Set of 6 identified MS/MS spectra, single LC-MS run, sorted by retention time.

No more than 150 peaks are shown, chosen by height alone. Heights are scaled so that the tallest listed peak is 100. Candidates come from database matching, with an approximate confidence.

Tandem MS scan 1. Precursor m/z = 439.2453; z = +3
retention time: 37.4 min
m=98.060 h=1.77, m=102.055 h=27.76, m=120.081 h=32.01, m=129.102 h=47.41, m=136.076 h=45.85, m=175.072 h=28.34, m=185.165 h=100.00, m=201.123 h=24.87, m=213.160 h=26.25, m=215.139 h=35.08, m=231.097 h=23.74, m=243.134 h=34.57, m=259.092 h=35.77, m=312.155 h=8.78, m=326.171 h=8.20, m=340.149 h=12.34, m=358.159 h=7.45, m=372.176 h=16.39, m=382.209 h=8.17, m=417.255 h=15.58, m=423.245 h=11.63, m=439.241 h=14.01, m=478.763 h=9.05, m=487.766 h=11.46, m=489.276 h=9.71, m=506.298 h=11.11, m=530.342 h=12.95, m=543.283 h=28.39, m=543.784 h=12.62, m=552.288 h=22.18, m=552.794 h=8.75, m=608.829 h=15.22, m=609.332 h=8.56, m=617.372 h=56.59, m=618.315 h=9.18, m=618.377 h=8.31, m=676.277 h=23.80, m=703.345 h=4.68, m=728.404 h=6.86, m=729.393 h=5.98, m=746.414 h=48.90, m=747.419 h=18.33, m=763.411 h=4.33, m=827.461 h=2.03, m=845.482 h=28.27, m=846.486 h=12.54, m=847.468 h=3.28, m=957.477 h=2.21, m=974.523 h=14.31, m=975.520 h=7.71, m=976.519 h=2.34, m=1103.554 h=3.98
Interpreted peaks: 417.255 y3 | 530.342 y4 | 617.372 y5 | 746.414 y6 | 845.482 y7 | 423.245 y7^2 | 974.523 y8 | 487.766 y8^2 | 552.288 y9^2 | 608.829 y10^2 | 213.160 b2 | 129.102 y1-H2O | 728.404 y6-H2O | 729.393 y6-NH3 | 478.763 y8-H2O^2 | 543.283 y9-H2O^2 | 185.165 a2 | 439.241 precursor^3 | 201.123 internal SL | 215.139 internal LE-CO | 231.097 internal EE-CO | 243.134 internal LE | 259.092 internal EE | 340.149 internal EEV-H2O | 358.159 internal EEV | 372.176 internal LEE | 102.055 imm. E | 543.784 y9-H2O^2 M+1 | 552.794 y9^2 M+1 | 609.332 y10^2 M+1 | 618.377 y5 M+1 | 747.419 y6 M+1 | 846.486 y7 M+1 | 975.520 y8 M+1 | 976.519 y8 M+2
Proposed sequence: VLEEVESLNRK
Estimated probability: 99%
Calculated monoisotopic mass: 1314.7143 Da
Backbone bonds with an ion: 8 of 10
Stretches of unproven order: N9-K11

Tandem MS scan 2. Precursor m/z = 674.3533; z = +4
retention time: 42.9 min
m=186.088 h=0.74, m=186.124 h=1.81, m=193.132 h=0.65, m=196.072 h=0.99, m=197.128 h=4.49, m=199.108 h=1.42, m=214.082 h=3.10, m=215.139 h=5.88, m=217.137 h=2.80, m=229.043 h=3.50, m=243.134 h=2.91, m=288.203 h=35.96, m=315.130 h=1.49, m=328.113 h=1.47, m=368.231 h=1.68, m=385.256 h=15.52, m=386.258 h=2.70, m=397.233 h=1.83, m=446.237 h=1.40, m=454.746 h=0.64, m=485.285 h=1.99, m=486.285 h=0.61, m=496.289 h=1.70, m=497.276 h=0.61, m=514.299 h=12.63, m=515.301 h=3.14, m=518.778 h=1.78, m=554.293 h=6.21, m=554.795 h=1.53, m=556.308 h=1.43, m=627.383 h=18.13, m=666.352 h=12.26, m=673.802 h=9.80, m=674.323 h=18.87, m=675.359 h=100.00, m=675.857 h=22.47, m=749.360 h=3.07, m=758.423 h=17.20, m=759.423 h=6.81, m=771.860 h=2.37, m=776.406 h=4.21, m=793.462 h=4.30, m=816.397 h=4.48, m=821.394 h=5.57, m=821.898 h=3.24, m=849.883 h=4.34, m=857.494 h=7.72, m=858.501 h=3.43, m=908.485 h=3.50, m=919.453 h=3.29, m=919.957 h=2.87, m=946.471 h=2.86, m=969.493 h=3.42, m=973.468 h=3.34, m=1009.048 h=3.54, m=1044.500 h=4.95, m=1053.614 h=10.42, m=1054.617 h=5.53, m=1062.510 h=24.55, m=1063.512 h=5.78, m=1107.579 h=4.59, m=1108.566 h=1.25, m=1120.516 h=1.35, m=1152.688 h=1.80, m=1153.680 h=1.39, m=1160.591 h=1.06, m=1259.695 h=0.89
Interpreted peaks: 288.203 y2 | 385.256 y3 | 193.132 y3^2 | 514.299 y4 | 627.383 y5 | 758.423 y6 | 857.494 y7 | 1053.614 y9 | 1152.688 y10 | 1009.048 y19^2 | 771.860 b17^2 | 821.394 b18^2 | 919.453 b20^2 | 368.231 y3-NH3 | 496.289 y4-H2O | 497.276 y4-NH3 | 214.082 b3-H2O | 197.128 internal VP | 215.139 internal LE-CO | 243.134 internal LE | 315.130 internal AGAD | 386.258 y3 M+1 | 515.301 y4 M+1 | 759.423 y6 M+1 | 821.898 b18^2 M+1 | 858.501 y7 M+1 | 919.957 b20^2 M+1 | 1054.617 y9 M+1
Proposed sequence: GSSGSSSKPAGADSTHKVPVVMLEPIR
Estimated probability: 90%
Calculated monoisotopic mass: 2693.3807 Da
Backbone bonds with an ion: 9 of 26
Stretches of unproven order: G1-K8, P9-K17, P19-V20, I26-R27

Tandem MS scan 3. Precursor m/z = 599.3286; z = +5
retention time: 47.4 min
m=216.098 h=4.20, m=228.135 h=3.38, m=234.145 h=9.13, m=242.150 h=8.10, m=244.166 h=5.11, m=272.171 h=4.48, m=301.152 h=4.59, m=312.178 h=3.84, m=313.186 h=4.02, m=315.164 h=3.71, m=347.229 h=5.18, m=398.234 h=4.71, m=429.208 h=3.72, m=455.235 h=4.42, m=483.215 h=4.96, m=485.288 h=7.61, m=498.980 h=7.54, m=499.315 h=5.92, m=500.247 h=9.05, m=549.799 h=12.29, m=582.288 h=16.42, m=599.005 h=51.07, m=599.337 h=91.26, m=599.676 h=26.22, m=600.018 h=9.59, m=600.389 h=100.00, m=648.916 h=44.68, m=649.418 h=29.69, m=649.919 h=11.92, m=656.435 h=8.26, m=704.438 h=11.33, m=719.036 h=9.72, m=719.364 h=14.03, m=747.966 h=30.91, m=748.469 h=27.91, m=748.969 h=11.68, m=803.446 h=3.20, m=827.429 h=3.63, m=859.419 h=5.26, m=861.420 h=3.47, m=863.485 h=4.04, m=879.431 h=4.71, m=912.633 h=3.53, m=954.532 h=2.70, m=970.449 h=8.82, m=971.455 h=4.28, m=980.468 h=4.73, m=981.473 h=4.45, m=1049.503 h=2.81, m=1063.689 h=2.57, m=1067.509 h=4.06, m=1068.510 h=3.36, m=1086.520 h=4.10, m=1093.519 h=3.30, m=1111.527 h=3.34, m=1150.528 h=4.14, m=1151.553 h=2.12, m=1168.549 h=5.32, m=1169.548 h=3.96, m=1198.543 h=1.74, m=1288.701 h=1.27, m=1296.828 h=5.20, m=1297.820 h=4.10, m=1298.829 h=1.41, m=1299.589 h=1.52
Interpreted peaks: 234.145 y2 | 347.229 y3 | 656.435 y6 | 912.633 y8 | 1296.828 y12 | 648.916 y12^2 | 747.966 y14^2 | 498.980 y14^3 | 301.152 b3 | 1086.520 b11 | 499.315 y14^3 M+1 | 649.418 y12^2 M+1 | 649.919 y12^2 M+2 | 748.469 y14^2 M+1 | 748.969 y14^2 M+2 | 1297.820 y12 M+1 | 1298.829 y12 M+2
Proposed sequence: AQTSTDSAPRAPPSMPTPSSLKKPLVLSK
Estimated probability: 90%
Calculated monoisotopic mass: 2991.6063 Da
Backbone bonds with an ion: 8 of 28
Stretches of unproven order: A1-T3, S4-A11, P12-M15, P16-T17, P18-L21, P24-V26, S28-K29

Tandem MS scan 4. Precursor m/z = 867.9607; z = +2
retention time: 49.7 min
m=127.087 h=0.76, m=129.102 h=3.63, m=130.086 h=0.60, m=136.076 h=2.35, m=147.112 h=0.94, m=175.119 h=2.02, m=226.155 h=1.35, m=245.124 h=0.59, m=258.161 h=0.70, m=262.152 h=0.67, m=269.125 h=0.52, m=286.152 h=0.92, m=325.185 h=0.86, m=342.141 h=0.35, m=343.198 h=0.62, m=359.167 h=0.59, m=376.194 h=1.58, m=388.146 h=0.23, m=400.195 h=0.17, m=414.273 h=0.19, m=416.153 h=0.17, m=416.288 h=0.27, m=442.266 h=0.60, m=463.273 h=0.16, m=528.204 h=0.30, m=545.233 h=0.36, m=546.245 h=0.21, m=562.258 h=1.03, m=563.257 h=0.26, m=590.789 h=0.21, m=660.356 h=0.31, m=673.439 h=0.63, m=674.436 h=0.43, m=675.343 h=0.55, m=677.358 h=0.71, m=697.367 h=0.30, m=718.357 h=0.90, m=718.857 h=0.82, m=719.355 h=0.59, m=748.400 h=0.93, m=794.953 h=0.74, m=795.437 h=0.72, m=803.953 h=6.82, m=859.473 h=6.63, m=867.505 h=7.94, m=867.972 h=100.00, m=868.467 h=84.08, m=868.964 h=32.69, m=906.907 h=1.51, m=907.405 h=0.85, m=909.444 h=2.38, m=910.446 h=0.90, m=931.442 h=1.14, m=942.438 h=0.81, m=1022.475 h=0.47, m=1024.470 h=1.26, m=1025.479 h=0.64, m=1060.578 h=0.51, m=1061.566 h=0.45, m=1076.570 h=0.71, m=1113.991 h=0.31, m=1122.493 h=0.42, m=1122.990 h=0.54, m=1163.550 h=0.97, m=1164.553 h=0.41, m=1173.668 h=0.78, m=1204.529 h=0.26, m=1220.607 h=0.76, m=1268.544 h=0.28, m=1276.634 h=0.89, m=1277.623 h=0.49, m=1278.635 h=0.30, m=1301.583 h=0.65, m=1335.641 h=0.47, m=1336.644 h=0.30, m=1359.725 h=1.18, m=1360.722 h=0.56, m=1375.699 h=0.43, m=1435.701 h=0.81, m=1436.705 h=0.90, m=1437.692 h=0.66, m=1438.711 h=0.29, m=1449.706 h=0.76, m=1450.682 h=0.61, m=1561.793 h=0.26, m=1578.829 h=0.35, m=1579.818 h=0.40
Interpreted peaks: 175.119 y1 | 262.152 y2 | 376.194 y3 | 562.258 y5 | 675.343 y6 | 909.444 y8 | 1024.470 y9 | 590.789 y10^2 | 343.198 b3 | 442.266 b4 | 1060.578 b9 | 1173.668 b10 | 1359.725 b12 | 245.124 y2-NH3 | 359.167 y3-NH3 | 545.233 y5-NH3 | 1163.550 y10-NH3 | 1276.634 y11-NH3 | 1375.699 y12-NH3 | 325.185 b3-H2O | 414.273 a4 | 388.146 internal GENS | 563.257 y5 M+1 | 910.446 y8 M+1 | 1025.479 y9 M+1 | 1164.553 y10-NH3 M+1 | 1360.722 b12 M+1
Proposed sequence: LTQVLRDSFIGENSR
Estimated probability: 99%
Calculated monoisotopic mass: 1733.9060 Da
Backbone bonds with an ion: 10 of 14
Stretches of unproven order: L1-Q3, S8-F9, G11-E12

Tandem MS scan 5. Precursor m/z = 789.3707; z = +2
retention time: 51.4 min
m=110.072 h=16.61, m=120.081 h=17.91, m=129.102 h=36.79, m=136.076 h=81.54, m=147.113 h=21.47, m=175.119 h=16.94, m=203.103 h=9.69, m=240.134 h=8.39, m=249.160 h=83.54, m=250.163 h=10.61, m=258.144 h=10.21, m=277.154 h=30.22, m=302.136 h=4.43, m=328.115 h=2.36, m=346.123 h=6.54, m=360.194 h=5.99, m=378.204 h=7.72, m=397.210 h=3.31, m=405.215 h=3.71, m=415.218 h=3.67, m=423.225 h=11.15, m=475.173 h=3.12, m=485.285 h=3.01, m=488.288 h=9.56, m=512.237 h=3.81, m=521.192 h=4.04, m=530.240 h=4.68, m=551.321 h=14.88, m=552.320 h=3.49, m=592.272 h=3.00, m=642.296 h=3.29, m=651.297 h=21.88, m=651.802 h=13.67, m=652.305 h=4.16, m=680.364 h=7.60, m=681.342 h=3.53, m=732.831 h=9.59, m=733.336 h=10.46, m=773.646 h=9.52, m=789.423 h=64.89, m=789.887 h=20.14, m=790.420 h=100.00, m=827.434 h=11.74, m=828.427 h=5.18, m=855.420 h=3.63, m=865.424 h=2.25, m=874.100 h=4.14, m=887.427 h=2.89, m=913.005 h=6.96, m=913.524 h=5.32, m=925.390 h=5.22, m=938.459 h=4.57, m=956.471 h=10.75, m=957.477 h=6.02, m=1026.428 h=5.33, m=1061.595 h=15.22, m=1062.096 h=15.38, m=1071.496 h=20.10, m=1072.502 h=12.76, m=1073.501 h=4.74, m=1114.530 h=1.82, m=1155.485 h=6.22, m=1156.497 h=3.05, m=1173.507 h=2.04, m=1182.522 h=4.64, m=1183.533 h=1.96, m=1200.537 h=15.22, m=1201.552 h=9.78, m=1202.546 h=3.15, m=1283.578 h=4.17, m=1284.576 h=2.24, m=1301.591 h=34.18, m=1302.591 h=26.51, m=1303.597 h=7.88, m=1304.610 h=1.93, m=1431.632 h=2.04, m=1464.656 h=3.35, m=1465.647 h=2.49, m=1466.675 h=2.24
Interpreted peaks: 147.113 y1 | 423.225 y3 | 551.321 y4 | 680.364 y5 | 827.434 y6 | 956.471 y7 | 1071.496 y8 | 1200.537 y9 | 1301.591 y10 | 651.297 y10^2 | 1464.656 y11 | 732.831 y11^2 | 277.154 b2 | 378.204 b3 | 1431.632 b11 | 129.102 y1-H2O | 258.144 y2-H2O | 405.215 y3-H2O | 938.459 y7-H2O | 1182.522 y9-H2O | 1283.578 y10-H2O | 642.296 y10-H2O^2 | 360.194 b3-H2O | 249.160 a2 | 328.115 internal TED-H2O | 346.123 internal TED | 521.192 internal EDEF | 120.081 imm. F | 136.076 imm. Y | 250.163 a2 M+1 | 552.320 y4 M+1 | 651.802 y10^2 M+1 | 652.305 y10^2 M+2 | 733.336 y11^2 M+1 | 957.477 y7 M+1 | 1072.502 y8 M+1 | 1073.501 y8 M+2 | 1183.533 y9-H2O M+1 | 1284.576 y10-H2O M+1 | 1302.591 y10 M+1 | 1303.597 y10 M+2 | 1304.610 y10 M+3
Proposed sequence: LYTEDEFEKFEK
Estimated probability: 99%
Calculated monoisotopic mass: 1576.7297 Da
Backbone bonds with an ion: 10 of 11
Stretches of unproven order: F10-E11

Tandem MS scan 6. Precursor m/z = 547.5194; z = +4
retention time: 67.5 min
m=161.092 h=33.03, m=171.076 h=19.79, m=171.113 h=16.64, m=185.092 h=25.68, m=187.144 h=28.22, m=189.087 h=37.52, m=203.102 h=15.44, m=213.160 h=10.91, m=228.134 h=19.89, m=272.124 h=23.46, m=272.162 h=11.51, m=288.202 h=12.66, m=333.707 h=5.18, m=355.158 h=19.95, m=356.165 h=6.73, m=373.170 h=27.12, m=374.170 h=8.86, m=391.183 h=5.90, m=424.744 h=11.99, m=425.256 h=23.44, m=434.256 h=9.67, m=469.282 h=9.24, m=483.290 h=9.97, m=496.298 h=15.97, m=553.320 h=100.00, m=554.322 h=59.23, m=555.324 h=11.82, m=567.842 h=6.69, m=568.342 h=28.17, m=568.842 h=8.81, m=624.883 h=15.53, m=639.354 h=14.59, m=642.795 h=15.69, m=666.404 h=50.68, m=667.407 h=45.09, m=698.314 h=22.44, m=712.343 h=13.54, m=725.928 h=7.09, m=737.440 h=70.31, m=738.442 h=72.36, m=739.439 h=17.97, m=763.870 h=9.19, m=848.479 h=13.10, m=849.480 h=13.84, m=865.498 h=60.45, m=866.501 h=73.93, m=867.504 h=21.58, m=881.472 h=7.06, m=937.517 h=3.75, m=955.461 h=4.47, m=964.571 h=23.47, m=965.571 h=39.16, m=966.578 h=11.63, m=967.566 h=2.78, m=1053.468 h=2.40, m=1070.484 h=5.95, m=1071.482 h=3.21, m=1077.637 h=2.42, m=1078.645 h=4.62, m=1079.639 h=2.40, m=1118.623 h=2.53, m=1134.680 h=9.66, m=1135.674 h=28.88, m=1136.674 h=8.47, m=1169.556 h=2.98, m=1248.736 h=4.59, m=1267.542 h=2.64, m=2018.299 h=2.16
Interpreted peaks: 434.256 y3 | 712.343 y5 | 955.461 y7 | 1070.484 y8 | 1169.556 y9 | 642.795 y10^2 | 1053.468 y8-NH3 | 698.314 y11-NH3^2 | 1071.482 y8 M+1
Proposed sequence: QFISWLQDVDDKYDRMK
Estimated probability: 90%
Calculated monoisotopic mass: 2186.0466 Da
Backbone bonds with an ion: 6 of 16
Stretches of unproven order: Q1-Q7, D11-K12, Y13-D14, R15-K17
Probable second peptide in the scan: STTTIGLVQALGAHLR (3+, m/z 546.65): 189.087 b2 | 288.202 y2 | 391.183 b4 | 496.298 y4 | 553.320 y5 | 666.404 y6 | 737.440 y7 | 865.498 y8

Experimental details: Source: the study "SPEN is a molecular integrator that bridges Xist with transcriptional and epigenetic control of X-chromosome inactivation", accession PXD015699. This one is from Mus musculus. Sample details: material: nuclear extract; extract: GFP-trap immunoprecipitate. Cleaved with trypsin. MS/MS on Q Exactive HF-X, fragmentation by HCD.